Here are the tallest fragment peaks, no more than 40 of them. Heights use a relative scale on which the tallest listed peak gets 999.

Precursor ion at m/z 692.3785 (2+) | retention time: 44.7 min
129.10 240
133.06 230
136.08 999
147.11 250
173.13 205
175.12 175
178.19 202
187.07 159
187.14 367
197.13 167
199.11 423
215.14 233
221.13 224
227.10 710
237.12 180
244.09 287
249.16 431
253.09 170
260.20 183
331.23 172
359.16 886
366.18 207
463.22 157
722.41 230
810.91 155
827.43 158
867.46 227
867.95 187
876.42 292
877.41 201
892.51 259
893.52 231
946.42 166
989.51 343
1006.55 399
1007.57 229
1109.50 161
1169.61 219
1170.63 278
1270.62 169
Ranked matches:
1. LTYNGIDYLALK: confident, 99%
Mods: none | Precursor mass error: -1.5 ppm | Intensity explained: 33% | Protein: Serine/threonine-protein kinase RIO2 (RIO2, P40160) | Position in protein: 75-86 | Organism: Saccharomyces cerevisiae | Order not fixed by the main ion series: L1-T2, G5-I6, D7-L9
Peaks accounted for: y1+ 147.11, y2+ 260.20, y3+ 331.23, y6+ 722.41, y8+ 892.51, y9+ 1006.55, y10+ 1169.61, b2+ 215.14, y1-H2O+ 129.10, b2-H2O+ 197.13, a2+ 187.14, immonium Y 136.08

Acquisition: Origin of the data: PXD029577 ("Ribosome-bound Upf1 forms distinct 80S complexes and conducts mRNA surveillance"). Species of origin: Saccharomyces cerevisiae. Sample details: method: Orbitrap Fusion Lumos, C-terminal FLAG tag dataset. Digestion enzyme: trypsin.